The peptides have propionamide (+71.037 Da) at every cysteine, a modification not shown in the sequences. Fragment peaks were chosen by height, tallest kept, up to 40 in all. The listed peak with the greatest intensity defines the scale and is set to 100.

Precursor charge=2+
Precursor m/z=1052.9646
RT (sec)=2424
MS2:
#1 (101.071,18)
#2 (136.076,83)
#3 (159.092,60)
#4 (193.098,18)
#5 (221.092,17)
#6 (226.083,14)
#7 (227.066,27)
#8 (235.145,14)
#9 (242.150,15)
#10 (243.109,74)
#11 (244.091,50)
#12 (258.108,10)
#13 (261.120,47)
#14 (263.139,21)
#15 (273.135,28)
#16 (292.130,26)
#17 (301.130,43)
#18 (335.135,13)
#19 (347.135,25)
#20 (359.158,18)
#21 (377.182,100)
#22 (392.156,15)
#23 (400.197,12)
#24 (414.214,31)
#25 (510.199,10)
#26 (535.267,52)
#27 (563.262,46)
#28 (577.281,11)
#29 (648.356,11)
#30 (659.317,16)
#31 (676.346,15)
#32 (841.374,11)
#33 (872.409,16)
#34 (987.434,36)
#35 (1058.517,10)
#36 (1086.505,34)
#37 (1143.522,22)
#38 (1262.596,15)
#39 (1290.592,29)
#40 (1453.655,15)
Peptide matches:
- LGWSQYHDVGFYGNGYQN (90%)
Modifications: none; Chemical formula: C97H125N25O29; Calculated monoisotopic mass: 2103.9075 Da; Precursor error: +3.4 ppm; Explained intensity: 52%; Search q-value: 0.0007; Precursor neutral mass: 2103.915 Da; Peptide ends: one end was not made by the enzyme
Fragment matches: imm. Q (101.071) | imm. Y (136.076) | imm. W (159.092) | y2-H2O (243.109) | y2-NH3 (244.091) | y2 (261.120) | YGN internal (335.135) | YGNG internal (392.156) | b10-H2O++ (563.262) | b15++ (841.374) | b7 (872.409) | b8 (987.434) | b9 (1086.505) | b10 (1143.522) | a11 (1262.596) | b11 (1290.592) | b12 (1453.655)

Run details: The protein sample was treated with trypsin for digestion. The measurements were made on Q Exactive.